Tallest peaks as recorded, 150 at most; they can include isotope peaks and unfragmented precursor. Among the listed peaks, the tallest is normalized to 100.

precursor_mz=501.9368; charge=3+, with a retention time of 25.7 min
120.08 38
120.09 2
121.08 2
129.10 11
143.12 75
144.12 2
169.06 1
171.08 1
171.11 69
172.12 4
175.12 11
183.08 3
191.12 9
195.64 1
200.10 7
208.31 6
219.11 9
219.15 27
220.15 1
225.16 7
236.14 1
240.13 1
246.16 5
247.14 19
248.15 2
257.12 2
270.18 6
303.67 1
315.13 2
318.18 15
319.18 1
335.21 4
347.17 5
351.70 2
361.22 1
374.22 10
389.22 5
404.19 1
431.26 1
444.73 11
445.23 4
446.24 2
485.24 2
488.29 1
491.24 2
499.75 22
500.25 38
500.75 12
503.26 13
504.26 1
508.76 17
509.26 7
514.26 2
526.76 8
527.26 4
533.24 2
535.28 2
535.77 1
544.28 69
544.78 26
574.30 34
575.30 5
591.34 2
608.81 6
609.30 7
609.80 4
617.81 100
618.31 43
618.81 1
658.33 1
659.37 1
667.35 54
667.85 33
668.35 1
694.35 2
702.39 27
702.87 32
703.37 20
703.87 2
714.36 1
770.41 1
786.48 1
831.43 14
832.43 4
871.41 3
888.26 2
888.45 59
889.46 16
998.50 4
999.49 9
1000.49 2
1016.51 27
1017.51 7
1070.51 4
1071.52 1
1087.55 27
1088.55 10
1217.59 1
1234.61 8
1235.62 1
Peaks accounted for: 120.08 imm F | 121.08 imm F isotope | 143.12 a2 | 144.12 a2 isotope | 171.11 b2 | 172.12 b2 isotope | 175.12 y1 | 191.12 int(FA-CO) | 200.10 int(AQ) | 219.11 int(FA) | 219.15 int(VF-CO) | 220.15 int(VF-CO) isotope | 246.16 y2 | 247.14 int(VF) | 248.15 int(VF) isotope | 257.12 int(AQG) | 270.18 b3 | 315.13 int(QGE) | 318.18 int(AVF) | 319.18 int(AVF) isotope | 347.17 int(FAQ) | 351.70 y6^2+ | 374.22 y3 | 389.22 int(AVFA) | 404.19 int(FAQG) | 444.73 y8^2+ | 445.23 y12^3+ | 446.24 int(VFAQ) | 485.24 y4-H2O | 488.29 b5 | 499.75 y9-H2O^2+ | 500.25 y9-NH3^2+ | 500.75 y9-NH3^2+ isotope | 508.76 y9^2+ | 509.26 y9^2+ isotope | 535.28 y10-H2O^2+ | 535.77 y10-NH3^2+ | 544.28 y10^2+ | 544.78 y10^2+ isotope | 574.30 y5 | 575.30 y5 isotope | 608.81 y11-H2O^2+ | 609.30 y11-NH3^2+ | 609.80 y11-NH3^2+ isotope | 617.81 y11^2+ | 618.31 y11^2+ isotope | 618.81 y11^2+ 2nd isotope | 667.35 y12^2+ | 667.85 y12^2+ isotope | 668.35 y12^2+ 2nd isotope | 694.35 y13-NH3^2+ | 702.39 y6 | 702.87 y13^2+ | 703.37 y13^2+ isotope | 831.43 y7 | 832.43 y7 isotope | 888.45 y8 | 889.46 y8 isotope | 998.50 y9-H2O | 999.49 y9-NH3 | 1000.49 y9-NH3 isotope | 1016.51 y9 | 1087.55 y10 | 1088.55 y10 isotope | 1217.59 y11-NH3 | 1234.61 y11 | 1235.62 y11 isotope
Top hit: VAVFAQGEKAEQAR [0.99]
Modifications: none
Chemical formula: C65H106N20O21
Calculated mass: 1502.7841 Da
Precursor mass error: +2.9 ppm
Matched intensity: 92%
Backbone bonds with an ion: 12 of 13
Measured neutral mass: 1502.789 Da

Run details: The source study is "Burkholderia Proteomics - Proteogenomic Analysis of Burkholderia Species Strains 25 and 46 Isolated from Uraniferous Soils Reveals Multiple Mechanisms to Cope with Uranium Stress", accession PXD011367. The sample analysed here came from Burkholderia sp. H5.7(2011). Recorded for this sample: strain: SRS-46; genome: SAMN08567954; material: cells; treatment: untreated (no uranium); dose: 0 µM uranium; time: 1 day; medium: 4 M medium with 0.04% yeast extract. Proteins were subjected to digestion with trypsin. Measured on Q Exactive.